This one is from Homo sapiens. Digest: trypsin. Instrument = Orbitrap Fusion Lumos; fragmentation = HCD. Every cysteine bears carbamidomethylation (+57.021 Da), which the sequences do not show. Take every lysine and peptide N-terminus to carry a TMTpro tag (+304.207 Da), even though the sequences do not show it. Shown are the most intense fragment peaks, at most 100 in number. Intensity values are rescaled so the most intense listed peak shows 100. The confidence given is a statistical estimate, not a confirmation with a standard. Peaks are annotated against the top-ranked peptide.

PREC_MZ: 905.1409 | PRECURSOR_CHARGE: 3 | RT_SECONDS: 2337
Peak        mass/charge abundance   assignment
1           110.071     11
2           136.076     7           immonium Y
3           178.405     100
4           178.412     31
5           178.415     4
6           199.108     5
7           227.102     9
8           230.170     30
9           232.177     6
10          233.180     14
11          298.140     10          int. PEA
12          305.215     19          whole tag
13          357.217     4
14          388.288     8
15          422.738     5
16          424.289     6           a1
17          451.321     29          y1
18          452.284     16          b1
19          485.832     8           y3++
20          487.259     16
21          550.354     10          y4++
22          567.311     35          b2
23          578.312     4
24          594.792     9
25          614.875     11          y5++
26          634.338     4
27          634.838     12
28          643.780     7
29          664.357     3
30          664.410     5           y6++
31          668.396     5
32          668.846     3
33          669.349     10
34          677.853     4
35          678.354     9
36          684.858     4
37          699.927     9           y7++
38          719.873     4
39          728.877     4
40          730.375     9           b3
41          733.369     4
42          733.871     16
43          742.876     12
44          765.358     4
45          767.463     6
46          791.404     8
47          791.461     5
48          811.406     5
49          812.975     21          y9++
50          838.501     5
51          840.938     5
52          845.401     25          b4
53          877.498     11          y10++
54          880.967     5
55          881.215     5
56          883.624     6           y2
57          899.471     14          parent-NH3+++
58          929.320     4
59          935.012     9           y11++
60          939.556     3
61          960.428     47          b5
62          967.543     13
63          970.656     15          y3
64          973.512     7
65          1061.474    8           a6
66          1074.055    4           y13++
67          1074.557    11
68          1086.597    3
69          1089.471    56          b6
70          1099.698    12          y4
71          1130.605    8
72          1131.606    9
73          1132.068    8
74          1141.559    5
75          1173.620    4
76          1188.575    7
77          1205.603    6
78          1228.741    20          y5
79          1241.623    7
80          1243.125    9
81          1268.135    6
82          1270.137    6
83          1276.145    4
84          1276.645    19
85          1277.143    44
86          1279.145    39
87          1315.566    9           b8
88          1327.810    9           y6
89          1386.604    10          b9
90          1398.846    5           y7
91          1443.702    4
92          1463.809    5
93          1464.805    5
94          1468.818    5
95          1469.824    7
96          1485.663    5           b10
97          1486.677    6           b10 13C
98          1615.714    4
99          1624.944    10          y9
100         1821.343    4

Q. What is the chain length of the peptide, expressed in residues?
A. Residue count: 15.

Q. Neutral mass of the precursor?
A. 2712.401 Da. Working: subtract the proton mass 1.00728 from the m/z, then multiply by 3.

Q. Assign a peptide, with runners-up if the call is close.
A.
1. FDYDDEPEAVEESKK (very strong)

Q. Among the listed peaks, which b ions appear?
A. b1, b2, b3, b4, b5, b6, b8, b9 and b10.